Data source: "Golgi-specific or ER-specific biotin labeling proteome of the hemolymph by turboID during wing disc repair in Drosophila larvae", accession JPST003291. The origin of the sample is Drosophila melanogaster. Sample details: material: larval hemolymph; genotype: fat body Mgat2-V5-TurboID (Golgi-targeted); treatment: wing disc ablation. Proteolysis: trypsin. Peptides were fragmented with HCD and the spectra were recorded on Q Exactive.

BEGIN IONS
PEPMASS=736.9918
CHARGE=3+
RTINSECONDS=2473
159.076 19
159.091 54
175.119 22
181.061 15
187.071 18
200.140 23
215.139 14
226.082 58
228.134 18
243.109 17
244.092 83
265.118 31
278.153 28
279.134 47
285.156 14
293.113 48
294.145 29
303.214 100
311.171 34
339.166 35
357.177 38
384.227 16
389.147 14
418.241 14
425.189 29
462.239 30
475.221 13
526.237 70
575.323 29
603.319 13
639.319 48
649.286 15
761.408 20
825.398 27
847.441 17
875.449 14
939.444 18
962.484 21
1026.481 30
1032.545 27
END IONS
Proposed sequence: ENIYEYNQESNWLTM[Oxidation]MK
Assignment confidence: 70%
Alternatives: ENIYEYNQESNWLTMM[Oxidation]K 30%
Taxon: Drosophila melanogaster
Measured neutral mass: 2207.954 Da
Assigned peaks under the best match: b2 (244.09), y4 (526.24), b2-H2O (226.08), W immonium (159.09), YE internal (293.11), y5 (639.32), b3 (357.18), b3-H2O (339.17), YE-CO internal (265.12), y8 (1026.48), y4-CH4SO (462.24), y5-CH4SO (575.32), y3 (425.19), y2 (278.15), y6 (825.40), NI-CO internal (200.14), y7 (939.44), NI internal (228.13), NQ internal (243.11), b5 (649.29), y7-CH4SO (875.45), LT internal (215.14)